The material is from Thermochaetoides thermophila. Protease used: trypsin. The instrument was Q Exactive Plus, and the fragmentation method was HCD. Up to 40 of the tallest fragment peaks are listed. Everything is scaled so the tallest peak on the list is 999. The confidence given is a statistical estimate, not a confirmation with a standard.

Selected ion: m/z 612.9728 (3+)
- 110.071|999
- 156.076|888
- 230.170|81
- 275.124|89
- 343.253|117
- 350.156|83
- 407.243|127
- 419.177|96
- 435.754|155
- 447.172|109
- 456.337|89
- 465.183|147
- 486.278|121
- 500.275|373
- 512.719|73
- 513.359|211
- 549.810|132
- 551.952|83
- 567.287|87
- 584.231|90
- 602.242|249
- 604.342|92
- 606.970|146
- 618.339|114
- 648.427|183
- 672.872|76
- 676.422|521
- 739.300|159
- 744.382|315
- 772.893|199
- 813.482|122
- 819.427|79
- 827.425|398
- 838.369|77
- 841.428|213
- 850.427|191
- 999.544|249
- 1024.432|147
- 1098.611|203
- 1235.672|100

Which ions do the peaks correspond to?
156.076 y1 +H, 350.156 y3 +GH, 465.183 y4 +D, 602.242 y5 +H, 739.300 y6 +H, 838.369 y7 +V, 1024.432 y9 +GE, 512.719 y9^2+, 343.253 b1 +[TMT6plex]-L, 456.337 b2 +I, 513.359 b3 +G, 676.422 b4 +Y, 813.482 b5 +H, 407.243 b5^2+, 435.754 b6^2+ +G, 999.544 b7 +E, 500.275 b7^2+, 1098.611 b8 +V, 549.810 b8^2+, 1235.672 b9 +H, 618.339 b9^2+, 744.382 b11^2+ +HD, 772.893 b12^2+ +G, 841.428 b13^2+ +H, 275.124 y2-18, 447.172 y4-18, 584.231 y5-18, 648.427 a4, 606.970 p-18^3+, 110.071 imm. H, 230.170 intact tag

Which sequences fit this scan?
[TMT6plex]-LIGYHGEVHHDGHH
Assignment confidence: 99%
Lower-ranked matches: -